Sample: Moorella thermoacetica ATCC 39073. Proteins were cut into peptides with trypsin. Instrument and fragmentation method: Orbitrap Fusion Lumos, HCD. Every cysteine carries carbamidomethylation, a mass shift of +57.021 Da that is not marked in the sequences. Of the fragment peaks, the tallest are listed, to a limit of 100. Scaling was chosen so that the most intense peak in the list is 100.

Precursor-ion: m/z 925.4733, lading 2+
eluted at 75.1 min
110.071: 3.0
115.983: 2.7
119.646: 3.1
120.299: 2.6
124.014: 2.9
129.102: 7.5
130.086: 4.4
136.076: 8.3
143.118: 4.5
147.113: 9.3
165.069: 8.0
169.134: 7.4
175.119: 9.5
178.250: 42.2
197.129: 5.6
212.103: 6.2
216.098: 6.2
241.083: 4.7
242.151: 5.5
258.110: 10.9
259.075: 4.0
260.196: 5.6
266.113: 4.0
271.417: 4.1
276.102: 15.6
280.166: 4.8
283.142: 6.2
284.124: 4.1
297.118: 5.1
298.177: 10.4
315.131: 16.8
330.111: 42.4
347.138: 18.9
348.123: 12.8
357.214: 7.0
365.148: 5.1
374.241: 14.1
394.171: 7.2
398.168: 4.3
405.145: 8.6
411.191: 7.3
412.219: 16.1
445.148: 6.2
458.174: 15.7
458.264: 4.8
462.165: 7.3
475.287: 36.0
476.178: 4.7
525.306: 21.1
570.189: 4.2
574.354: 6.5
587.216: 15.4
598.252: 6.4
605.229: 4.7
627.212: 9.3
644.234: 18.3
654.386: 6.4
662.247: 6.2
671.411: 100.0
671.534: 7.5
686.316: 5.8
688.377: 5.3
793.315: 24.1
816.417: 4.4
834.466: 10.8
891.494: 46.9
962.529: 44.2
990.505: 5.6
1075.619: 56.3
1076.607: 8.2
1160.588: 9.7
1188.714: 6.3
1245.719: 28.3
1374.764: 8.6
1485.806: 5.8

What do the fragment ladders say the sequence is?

In neutral form, the 2+ precursor at m/z 925.4733 has a mass of 1848.932 Da.

Start at 19.018 (water plus a proton) and follow the y series from the C-terminus:
y1 147.113: +128.095 = K
y2 260.196: +113.083 = L/I
y3 374.241: +114.045 = N
y4 475.287: +101.046 = T
y5 574.354: +99.067 = V
y6 671.411: +97.057 = P
y7 834.466: +163.055 = Y
y8 891.494: +57.028 = G
y9 962.529: +71.035 = A
y10 1075.619: +113.090 = L/I
y11 1188.714: +113.095 = L/I
y12 1245.719: +57.005 = G
y13 1374.764: +129.045 = E
The gap from the last y ion to the whole peptide (MH+) is 475.18, which corresponds to an unassigned stretch

b ions: N-terminus first, starting mass one proton (1.007):
b(n) 348.123: +347.116 = an unassigned stretch
b(n) 476.178: +128.055 = Q
b(n) 605.229: +129.051 = E
b(n) 662.247: +57.018 = G

These steps get as far as (347.116 Da)QEGLLAGYPVTNLK, leaving the gaps open. Mass does not tell L from I, so L stands for either.

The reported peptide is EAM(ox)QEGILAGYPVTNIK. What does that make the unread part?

347.116 = EAM(ox) (calculated 347.115)
Whole peptide: calculated 1848.929 Da, measured 1848.932.

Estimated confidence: 0.99
Peak annotations:
- y1-H2O, 129.102
- y1-NH3, 130.086
- imm Y, 136.076
- y1, 147.113
- internal PV-CO, 169.134
- internal PV, 197.129
- internal TN, 216.098
- internal LAG, 242.151
- internal QE, 258.110
- y2, 260.196
- internal M(ox)Q, 276.102
- internal PVT-H2O, 280.166
- b3-CH4SO, 284.124
- internal QEG-H2O, 297.118
- internal PVT, 298.177
- internal QEG, 315.131
- b3-H2O, 330.111
- internal AM(ox)Q, 347.138
- b3, 348.123
- y3-NH3, 357.214
- y3, 374.241
- internal M(ox)QE, 405.145
- internal PVTN, 412.219
- b4-H2O, 458.174
- y4-NH3, 458.264
- internal M(ox)QEG, 462.165
- y4, 475.287
- b4, 476.178
- internal PVTNI, 525.306
- y5, 574.354
- b5-H2O, 587.216
- b6-CH4SO, 598.252
- b5, 605.229
- b6-H2O, 644.234
- y6-NH3, 654.386
- b6, 662.247
- y6, 671.411
- y15-H2O^2+, 816.417
- y7, 834.466
- y8, 891.494
- y9, 962.529
- y10, 1075.619
- y11, 1188.714
- y12, 1245.719
- y13, 1374.764
- y14-NH3, 1485.806